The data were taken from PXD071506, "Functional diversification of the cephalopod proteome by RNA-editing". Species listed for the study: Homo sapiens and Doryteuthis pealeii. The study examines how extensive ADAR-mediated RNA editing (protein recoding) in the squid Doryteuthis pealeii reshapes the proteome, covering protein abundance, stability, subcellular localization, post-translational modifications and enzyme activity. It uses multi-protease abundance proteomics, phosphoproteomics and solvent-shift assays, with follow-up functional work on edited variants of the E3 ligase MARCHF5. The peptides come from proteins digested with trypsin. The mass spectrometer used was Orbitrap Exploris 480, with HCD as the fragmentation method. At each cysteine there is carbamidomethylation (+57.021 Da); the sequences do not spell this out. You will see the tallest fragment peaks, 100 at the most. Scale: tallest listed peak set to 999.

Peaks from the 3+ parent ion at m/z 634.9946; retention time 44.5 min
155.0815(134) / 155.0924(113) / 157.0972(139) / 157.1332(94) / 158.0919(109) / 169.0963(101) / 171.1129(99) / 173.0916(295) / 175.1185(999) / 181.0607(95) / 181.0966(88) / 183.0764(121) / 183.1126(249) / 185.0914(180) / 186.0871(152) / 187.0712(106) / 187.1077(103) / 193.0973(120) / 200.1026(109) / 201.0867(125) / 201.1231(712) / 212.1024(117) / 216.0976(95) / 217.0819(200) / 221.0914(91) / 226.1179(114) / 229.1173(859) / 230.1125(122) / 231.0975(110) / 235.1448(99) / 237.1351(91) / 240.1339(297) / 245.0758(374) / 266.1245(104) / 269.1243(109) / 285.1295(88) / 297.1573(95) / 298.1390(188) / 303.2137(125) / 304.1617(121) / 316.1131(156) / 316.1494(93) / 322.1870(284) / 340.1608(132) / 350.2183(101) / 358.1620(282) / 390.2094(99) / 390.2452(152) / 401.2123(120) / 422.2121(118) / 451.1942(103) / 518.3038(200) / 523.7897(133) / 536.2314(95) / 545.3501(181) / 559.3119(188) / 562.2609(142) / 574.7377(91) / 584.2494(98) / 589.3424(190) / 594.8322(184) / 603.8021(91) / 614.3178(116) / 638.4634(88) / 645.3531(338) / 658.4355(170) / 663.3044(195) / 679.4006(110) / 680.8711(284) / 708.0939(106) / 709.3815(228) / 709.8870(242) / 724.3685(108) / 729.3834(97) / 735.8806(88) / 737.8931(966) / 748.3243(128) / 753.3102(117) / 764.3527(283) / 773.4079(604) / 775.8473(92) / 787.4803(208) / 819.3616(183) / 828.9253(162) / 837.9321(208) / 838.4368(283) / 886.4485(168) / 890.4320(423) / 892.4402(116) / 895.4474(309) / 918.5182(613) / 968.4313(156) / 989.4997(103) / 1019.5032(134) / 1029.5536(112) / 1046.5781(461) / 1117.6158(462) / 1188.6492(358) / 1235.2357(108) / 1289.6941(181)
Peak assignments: 155.0815 int. AT-H2O | 158.0919 y1-NH3 | 173.0916 int. AT | 175.1185 y1 | 183.0764 int. EA-H2O | 186.0871 int. AGG | 200.1026 int. AQ | 201.0867 int. EA | 201.1231 a2 | 212.1024 int. GAT-H2O | 217.0819 int. DE-CO | 229.1173 b2 | 230.1125 int. GAT | 245.0758 int. DE | 303.2137 y2 | 316.1131 int. DEA | 358.1620 b3 | 523.7897 y8(2+) | 545.3501 y4 | 559.3119 y9(2+) | 594.8322 y10(2+) | 645.3531 y11(2+) | 658.4355 y5 | 680.8711 y12(2+) | 709.3815 y13(2+) | 709.8870 y13(2+)+i | 729.3834 y14-NH3(2+) | 737.8931 y14(2+) | 773.4079 y15(2+) | 787.4803 y6 | 828.9253 y16-H2O(2+) | 837.9321 y16(2+) | 838.4368 y16(2+)+i | 886.4485 y17-H2O(2+) | 895.4474 y17(2+) | 918.5182 y7 | 968.4313 b11-NH3 | 1029.5536 y8-NH3 | 1046.5781 y8 | 1117.6158 y9 | 1188.6492 y10 | 1289.6941 y11
Candidates:
#1 LDEAGGATAAQMELNKKR (0.99)
Modified residues: none
Molecular formula: C78H135N25O28S
Precursor error: -0.5 ppm
Explained intensity: 61%
Backbone bonds with an ion: 16 of 17
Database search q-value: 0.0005